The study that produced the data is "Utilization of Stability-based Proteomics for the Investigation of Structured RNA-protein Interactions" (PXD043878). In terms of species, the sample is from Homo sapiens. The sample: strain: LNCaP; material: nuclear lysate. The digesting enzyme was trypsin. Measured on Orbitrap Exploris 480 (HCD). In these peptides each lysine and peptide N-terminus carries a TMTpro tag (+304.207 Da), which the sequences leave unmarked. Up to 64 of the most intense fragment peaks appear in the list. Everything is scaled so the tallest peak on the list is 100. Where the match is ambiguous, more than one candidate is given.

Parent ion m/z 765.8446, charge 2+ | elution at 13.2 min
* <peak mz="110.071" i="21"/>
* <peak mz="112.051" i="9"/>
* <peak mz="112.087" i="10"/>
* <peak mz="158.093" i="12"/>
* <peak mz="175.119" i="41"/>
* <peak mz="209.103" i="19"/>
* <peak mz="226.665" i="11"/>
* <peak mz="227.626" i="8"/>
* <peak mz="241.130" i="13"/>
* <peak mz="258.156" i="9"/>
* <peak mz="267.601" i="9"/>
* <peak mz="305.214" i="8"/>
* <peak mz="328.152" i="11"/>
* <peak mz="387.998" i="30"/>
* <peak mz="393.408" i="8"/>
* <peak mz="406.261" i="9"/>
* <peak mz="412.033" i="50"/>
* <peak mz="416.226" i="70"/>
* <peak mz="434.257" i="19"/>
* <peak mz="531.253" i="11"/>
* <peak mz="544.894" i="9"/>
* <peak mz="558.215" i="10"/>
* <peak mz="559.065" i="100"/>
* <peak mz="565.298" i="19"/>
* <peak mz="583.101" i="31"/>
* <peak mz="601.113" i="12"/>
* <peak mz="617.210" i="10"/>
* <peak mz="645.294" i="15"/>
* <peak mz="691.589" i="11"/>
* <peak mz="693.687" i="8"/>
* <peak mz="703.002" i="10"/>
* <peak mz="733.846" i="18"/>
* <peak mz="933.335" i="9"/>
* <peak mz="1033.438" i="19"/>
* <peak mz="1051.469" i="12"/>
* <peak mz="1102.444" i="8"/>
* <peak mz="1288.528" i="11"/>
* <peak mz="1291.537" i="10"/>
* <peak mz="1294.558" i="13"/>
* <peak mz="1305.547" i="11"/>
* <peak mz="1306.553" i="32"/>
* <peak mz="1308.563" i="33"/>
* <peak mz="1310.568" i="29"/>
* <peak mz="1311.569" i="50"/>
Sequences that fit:
- EMQENDASM[Oxidation]R	90%
Elemental formula: C53[13C]7H100N16[15N]2O24S2 | Monoisotopic mass: 1529.6775 Da | Precursor mass error: -1.9 ppm | Bond coverage: 4 of 9 | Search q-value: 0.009 | Protein match: Cytochrome b-c1 complex subunit 1, mitochondrial (UQCRC1, P31930) | Position in protein: 171-180
Annotated peaks:
* <peak mz="110.071" i="21"/> = unassigned
* <peak mz="112.051" i="9"/> = unassigned
* <peak mz="112.087" i="10"/> = imm(R-NH3)
* <peak mz="158.093" i="12"/> = y1-NH3+
* <peak mz="175.119" i="41"/> = y1+
* <peak mz="209.103" i="19"/> = unassigned
* <peak mz="226.665" i="11"/> = unassigned
* <peak mz="227.626" i="8"/> = unassigned
* <peak mz="241.130" i="13"/> = unassigned
* <peak mz="258.156" i="9"/> = y2-CH4SO+
* <peak mz="267.601" i="9"/> = unassigned
* <peak mz="305.214" i="8"/> = cleaved tag
* <peak mz="328.152" i="11"/> = unassigned
* <peak mz="387.998" i="30"/> = unassigned
* <peak mz="393.408" i="8"/> = unassigned
* <peak mz="406.261" i="9"/> = a1+
* <peak mz="412.033" i="50"/> = unassigned
* <peak mz="416.226" i="70"/> = y4-CH4SO+
* <peak mz="434.257" i="19"/> = b1+
* <peak mz="531.253" i="11"/> = y5-CH4SO+
* <peak mz="544.894" i="9"/> = unassigned
* <peak mz="558.215" i="10"/> = unassigned
* <peak mz="559.065" i="100"/> = unassigned
* <peak mz="565.298" i="19"/> = b2+
* <peak mz="583.101" i="31"/> = unassigned
* <peak mz="601.113" i="12"/> = unassigned
* <peak mz="617.210" i="10"/> = unassigned
* <peak mz="645.294" i="15"/> = y6-CH4SO+
* <peak mz="691.589" i="11"/> = unassigned
* <peak mz="693.687" i="8"/> = unassigned
* <peak mz="703.002" i="10"/> = unassigned
* <peak mz="733.846" i="18"/> = p-CH4SO++
* <peak mz="933.335" i="9"/> = unassigned
* <peak mz="1033.438" i="19"/> = b6-H2O+
* <peak mz="1051.469" i="12"/> = b6+
* <peak mz="1102.444" i="8"/> = unassigned
* <peak mz="1288.528" i="11"/> = unassigned
* <peak mz="1291.537" i="10"/> = unassigned
* <peak mz="1294.558" i="13"/> = unassigned
* <peak mz="1305.547" i="11"/> = unassigned
* <peak mz="1306.553" i="32"/> = unassigned
* <peak mz="1308.563" i="33"/> = unassigned
* <peak mz="1310.568" i="29"/> = unassigned
* <peak mz="1311.569" i="50"/> = unassigned